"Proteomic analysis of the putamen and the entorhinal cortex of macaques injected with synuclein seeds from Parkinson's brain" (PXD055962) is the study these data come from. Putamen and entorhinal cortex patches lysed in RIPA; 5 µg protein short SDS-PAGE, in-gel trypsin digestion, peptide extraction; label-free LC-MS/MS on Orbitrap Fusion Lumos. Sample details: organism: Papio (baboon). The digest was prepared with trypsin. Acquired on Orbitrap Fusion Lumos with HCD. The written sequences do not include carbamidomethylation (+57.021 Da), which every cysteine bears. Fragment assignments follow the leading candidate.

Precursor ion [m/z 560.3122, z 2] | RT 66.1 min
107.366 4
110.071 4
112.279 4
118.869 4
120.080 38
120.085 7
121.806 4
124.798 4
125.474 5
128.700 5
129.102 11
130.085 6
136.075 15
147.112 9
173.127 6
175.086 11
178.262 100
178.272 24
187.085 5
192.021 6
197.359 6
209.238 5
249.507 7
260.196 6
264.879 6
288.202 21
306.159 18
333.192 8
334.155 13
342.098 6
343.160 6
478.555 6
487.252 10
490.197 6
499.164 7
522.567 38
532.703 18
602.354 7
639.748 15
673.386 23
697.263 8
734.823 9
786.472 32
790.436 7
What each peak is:
F immonium	120.080
y1-H2O	129.102
y1-NH3	130.085
y1	147.112
y2	260.196
a2	306.159
b2	334.155
int(VQD)	343.160
y5	602.354
y6	673.386
y7	786.472
What it could be:
- FWLAVQDLK (99%)
Calculated monoisotopic mass: 1118.6124 Da
Backbone bonds with an ion: 5 of 8
Observed mass: 1118.610 Da
Order not shown by the fragments: F1-W2, V5-D7